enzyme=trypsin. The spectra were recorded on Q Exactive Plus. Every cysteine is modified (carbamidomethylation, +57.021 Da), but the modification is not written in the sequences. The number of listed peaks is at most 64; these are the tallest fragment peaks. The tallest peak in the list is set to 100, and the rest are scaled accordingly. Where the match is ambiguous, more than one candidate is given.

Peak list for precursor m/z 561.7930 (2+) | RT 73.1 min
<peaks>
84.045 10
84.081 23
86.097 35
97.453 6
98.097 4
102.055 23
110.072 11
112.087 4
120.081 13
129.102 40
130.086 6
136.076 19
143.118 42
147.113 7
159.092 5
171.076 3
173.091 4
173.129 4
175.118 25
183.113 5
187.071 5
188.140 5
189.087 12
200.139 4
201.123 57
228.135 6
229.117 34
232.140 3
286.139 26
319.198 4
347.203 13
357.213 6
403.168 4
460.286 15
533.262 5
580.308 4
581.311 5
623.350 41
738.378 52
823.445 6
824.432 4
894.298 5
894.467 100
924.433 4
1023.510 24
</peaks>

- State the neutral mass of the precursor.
  Applying (m/z − 1.00728) × 2 yields 1121.571 Da.

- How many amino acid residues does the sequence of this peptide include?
  Residue count: 10.

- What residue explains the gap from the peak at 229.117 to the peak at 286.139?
  Measured gap 57.022 versus residue mass 57.021: a match to glycine (G).

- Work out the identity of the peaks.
  86.097 = immonium L/I, 112.087 = immonium R-NH3, 136.076 = immonium Y, 173.091 = AT internal, 175.118 = y1, 187.071 = Q(+0.98)G internal, 201.123 = a2, 229.117 = b2, 286.139 = b3, 347.203 = y3, 460.286 = y4, 623.350 = y5, 738.378 = y6, 894.467 = y8, 1023.510 = y9

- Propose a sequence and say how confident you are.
  VQ(+0.98)GVDYLATR
Match confidence: very high